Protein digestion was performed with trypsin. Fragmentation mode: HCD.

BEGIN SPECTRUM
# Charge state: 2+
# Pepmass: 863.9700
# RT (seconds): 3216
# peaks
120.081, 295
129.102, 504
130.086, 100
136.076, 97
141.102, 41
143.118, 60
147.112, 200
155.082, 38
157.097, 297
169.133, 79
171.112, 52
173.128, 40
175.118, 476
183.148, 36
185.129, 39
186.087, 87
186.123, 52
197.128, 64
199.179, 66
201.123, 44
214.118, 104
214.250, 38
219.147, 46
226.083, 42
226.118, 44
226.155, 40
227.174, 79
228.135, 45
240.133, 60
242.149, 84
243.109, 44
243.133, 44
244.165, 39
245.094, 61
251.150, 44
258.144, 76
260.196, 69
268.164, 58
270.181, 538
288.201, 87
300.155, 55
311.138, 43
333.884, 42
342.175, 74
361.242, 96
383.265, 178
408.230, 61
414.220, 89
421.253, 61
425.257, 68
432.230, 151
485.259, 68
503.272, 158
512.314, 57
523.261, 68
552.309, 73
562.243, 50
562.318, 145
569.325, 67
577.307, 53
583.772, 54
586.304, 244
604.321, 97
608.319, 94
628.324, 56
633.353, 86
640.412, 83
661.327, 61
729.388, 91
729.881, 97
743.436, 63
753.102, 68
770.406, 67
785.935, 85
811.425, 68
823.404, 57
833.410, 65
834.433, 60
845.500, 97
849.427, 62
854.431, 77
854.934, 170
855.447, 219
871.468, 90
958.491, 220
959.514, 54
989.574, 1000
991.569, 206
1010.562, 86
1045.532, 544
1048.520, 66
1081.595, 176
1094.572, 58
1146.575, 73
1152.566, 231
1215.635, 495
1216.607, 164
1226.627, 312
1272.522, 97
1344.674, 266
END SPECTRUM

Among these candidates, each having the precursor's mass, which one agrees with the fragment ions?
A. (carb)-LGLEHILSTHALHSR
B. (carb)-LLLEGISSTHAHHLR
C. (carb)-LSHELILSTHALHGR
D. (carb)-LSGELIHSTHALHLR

Answer: B
Tally of matched b and y ions: 6 for A, 21 for B, 3 for C and 5 for D.

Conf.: 99%
Peaks accounted for:
1045.532 y9
270.181 b2
129.102 a1
1215.635 y11
175.118 y1
157.097 b1
1344.674 y12
958.491 y8
855.447 prec-NH3 2+
383.265 b3
562.318 y4
608.319 y11 2+
729.388 y13 2+
871.468 y7
288.201 y2
633.353 y5
785.935 y14 2+
227.174 internal LL
854.431 y7-NH3
258.144 internal GIS
523.261 y9 2+
425.257 y3
770.406 y6
569.325 b5
199.179 internal LL-CO
408.230 y3-NH3
143.118 internal GI-CO
240.133 internal GIS-H2O
1094.572 b10
512.314 b4
300.155 internal LEG
171.112 internal GI
251.150 internal HL
201.123 internal IS
243.133 internal LE
173.128 internal IS-CO